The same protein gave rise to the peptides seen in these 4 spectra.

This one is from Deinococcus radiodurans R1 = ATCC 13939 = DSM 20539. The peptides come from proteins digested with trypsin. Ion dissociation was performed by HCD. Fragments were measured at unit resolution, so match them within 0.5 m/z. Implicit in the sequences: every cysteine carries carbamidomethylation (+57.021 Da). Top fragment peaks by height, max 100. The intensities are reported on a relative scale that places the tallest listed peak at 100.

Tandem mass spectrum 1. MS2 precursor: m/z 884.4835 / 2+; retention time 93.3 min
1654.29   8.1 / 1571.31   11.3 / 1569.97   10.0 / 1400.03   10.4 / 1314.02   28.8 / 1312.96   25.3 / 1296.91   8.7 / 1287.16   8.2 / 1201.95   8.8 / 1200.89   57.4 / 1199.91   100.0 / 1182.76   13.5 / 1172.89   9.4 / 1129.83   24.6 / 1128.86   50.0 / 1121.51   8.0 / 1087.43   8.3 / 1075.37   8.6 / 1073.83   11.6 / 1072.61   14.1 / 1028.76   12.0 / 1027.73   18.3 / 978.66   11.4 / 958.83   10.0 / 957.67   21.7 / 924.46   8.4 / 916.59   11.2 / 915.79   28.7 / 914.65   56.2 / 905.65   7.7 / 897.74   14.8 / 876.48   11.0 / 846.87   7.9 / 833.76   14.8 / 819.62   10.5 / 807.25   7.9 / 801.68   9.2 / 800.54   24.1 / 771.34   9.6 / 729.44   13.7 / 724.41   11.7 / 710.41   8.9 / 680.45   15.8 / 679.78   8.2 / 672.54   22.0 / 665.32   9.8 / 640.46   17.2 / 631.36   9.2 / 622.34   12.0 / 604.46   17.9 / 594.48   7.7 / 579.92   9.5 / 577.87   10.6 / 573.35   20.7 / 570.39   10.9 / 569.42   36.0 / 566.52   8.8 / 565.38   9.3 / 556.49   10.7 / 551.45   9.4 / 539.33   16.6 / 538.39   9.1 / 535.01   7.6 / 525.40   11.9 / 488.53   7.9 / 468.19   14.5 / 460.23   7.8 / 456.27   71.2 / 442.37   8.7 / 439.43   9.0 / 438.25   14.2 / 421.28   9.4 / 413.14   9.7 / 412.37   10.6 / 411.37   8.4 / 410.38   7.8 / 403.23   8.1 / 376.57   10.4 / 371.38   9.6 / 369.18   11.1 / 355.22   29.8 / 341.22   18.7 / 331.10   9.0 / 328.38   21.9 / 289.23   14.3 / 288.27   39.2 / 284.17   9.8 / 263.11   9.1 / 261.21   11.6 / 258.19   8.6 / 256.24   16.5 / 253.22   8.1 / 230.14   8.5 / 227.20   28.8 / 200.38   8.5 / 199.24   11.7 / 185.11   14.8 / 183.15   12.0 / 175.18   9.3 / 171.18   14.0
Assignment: TPEQIATLNAGVLGDLR (confident)
Annotation:
- 171.18: a2
- 175.18: y1
- 199.24: b2
- 288.27: y2
- 328.38: b3
- 403.23: y3
- 438.25: b4-H2O
- 442.37: y4-H2O
- 456.27: b4
- 460.23: y4
- 551.45: b5-H2O
- 569.42: b5
- 570.39: b5 iso1
- 573.35: y5
- 622.34: b6-H2O
- 640.46: b6
- 672.54: y6
- 724.41: b7-NH3
- 729.44: y7
- 800.54: y8
- 801.68: y8 iso1
- 914.65: y9
- 915.79: y9 iso1
- 1027.73: y10
- 1028.76: y10 iso1
- 1128.86: y11
- 1129.83: y11 iso1
- 1182.76: y12-NH3
- 1199.91: y12
- 1200.89: y12 iso1
- 1312.96: y13
- 1569.97: y15

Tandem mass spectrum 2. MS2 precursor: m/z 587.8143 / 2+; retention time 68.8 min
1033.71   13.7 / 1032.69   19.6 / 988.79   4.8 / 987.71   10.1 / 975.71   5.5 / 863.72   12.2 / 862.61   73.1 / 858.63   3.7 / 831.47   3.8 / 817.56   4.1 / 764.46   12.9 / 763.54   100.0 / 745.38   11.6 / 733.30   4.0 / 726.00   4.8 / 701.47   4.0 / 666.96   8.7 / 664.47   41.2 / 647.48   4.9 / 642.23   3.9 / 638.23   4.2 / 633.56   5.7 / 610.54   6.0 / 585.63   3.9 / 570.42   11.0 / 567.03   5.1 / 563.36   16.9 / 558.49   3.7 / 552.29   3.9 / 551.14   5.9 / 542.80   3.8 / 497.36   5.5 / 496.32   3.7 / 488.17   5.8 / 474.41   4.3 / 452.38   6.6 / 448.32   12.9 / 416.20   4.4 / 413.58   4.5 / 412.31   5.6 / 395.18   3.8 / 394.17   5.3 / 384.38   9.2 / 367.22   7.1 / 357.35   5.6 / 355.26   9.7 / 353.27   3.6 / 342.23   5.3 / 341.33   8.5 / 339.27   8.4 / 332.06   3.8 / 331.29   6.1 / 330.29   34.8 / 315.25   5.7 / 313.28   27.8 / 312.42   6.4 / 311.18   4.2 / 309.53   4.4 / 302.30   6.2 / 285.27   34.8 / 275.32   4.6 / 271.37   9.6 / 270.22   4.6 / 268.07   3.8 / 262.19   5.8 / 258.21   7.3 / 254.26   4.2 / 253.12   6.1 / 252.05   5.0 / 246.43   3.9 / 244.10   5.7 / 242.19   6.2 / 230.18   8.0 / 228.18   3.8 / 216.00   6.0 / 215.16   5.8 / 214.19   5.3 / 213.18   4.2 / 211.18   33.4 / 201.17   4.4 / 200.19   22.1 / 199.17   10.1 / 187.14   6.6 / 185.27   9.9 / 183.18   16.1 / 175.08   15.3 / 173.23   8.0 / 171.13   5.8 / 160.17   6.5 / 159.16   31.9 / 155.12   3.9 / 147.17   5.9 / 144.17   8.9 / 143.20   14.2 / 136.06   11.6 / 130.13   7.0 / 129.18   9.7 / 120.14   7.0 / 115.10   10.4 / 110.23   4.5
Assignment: AAGLVVTDWSR (confident)
Annotation:
- 115.10: a2
- 143.20: b2
- 159.16: imm. W
- 175.08: y1
- 183.18: b3-NH3
- 200.19: b3
- 262.19: y2
- 285.27: a4
- 313.28: b4
- 384.38: a5
- 412.31: b5
- 448.32: y3
- 563.36: y4
- 664.47: y5
- 745.38: y6-H2O
- 763.54: y6
- 764.46: y6 iso1
- 862.61: y7
- 863.72: y7 iso1
- 975.71: y8
- 1032.69: y9
- 1033.71: y9 iso1

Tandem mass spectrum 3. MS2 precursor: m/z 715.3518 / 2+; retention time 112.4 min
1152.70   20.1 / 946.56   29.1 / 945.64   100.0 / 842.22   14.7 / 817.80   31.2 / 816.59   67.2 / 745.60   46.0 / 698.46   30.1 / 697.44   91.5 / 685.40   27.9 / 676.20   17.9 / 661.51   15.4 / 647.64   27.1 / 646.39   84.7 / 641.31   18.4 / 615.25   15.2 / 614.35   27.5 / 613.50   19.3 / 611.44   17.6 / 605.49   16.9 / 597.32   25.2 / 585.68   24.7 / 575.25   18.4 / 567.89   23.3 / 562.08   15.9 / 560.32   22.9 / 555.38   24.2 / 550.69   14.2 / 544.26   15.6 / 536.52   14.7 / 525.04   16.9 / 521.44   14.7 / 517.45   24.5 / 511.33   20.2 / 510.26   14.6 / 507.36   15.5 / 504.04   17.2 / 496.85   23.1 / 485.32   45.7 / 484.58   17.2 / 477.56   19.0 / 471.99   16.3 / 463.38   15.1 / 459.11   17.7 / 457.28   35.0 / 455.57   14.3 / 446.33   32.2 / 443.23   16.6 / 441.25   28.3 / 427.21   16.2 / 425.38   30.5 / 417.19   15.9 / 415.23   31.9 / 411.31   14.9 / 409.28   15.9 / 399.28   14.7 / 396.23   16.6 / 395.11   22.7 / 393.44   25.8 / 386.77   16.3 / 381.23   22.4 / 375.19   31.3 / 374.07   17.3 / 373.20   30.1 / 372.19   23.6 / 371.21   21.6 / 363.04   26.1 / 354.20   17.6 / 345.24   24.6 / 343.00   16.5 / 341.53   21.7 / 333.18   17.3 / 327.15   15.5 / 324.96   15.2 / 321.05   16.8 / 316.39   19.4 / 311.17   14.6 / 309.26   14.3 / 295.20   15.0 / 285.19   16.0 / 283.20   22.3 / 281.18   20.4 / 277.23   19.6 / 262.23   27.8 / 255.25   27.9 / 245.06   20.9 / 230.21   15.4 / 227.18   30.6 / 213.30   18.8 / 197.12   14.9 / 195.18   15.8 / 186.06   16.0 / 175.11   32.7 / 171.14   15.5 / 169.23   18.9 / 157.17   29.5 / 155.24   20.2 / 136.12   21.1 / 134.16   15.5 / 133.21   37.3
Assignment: [Gln->pyro-Glu]-QEMIEAVEALGTR (confident)
Annotation:
- 157.17: y1-H2O
- 175.11: y1
- 333.18: y3
- 354.20: b3-H2O
- 372.19: b3
- 373.20: y7 2+
- 446.33: y4
- 457.28: a4
- 485.32: b4
- 517.45: y5
- 597.32: b5-NH3
- 614.35: b5
- 646.39: y6
- 685.40: b6
- 745.60: y7
- 816.59: y8
- 945.64: y9
- 946.56: y9 iso1

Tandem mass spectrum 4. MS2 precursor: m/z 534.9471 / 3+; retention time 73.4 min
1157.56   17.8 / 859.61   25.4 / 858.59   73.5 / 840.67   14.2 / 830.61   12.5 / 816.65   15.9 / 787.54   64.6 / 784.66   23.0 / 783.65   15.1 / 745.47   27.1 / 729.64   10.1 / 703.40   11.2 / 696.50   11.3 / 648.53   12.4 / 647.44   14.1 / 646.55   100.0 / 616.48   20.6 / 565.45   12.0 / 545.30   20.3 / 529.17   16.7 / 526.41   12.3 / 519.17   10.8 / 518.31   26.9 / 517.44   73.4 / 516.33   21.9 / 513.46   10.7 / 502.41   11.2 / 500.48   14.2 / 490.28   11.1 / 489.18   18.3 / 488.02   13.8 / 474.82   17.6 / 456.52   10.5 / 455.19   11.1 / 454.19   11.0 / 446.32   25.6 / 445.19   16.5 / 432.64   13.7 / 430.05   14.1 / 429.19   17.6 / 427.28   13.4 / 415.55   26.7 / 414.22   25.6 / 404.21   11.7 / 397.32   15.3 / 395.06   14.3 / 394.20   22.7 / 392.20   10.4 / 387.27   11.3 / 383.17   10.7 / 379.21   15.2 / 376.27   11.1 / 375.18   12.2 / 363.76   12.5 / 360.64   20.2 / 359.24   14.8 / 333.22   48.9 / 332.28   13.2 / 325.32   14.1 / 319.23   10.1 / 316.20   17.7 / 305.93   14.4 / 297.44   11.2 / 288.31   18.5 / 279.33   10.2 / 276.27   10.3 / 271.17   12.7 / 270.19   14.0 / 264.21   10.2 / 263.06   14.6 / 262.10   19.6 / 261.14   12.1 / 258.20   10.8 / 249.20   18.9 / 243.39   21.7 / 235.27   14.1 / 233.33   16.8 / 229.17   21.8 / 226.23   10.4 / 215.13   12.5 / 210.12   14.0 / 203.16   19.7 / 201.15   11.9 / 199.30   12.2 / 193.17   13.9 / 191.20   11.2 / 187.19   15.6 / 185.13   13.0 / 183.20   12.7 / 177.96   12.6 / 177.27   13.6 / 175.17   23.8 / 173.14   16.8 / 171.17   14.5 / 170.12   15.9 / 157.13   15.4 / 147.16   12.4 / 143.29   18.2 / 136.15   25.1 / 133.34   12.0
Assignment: RQEMIEAVEALGTR (confident)
Annotation:
- 143.29: b2 2+
- 157.13: y1-H2O
- 175.17: y1
- 258.20: y2-H2O
- 276.27: y2
- 316.20: y3-NH3
- 333.22: y3
- 394.20: b6 2+
- 414.22: b3
- 446.32: y4
- 517.44: y5
- 518.31: y5 iso1
- 545.30: b4
- 646.55: y6
- 647.44: y6 iso1
- 745.47: y7
- 787.54: b6
- 858.59: b7
- 859.61: b7 iso1
- 1157.56: b10

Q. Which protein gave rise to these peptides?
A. PASTA domain-containing protein (DR_0350, Q9RXG3).

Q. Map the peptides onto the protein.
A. RQEMIEAVEALGTR (126-139), QEMIEAVEALGTR (127-139), TPEQIATLNAGVLGDLR (171-187), AAGLVVTDWSR (389-399).

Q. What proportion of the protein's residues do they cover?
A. Of 571 residues, they cover 42 (7%).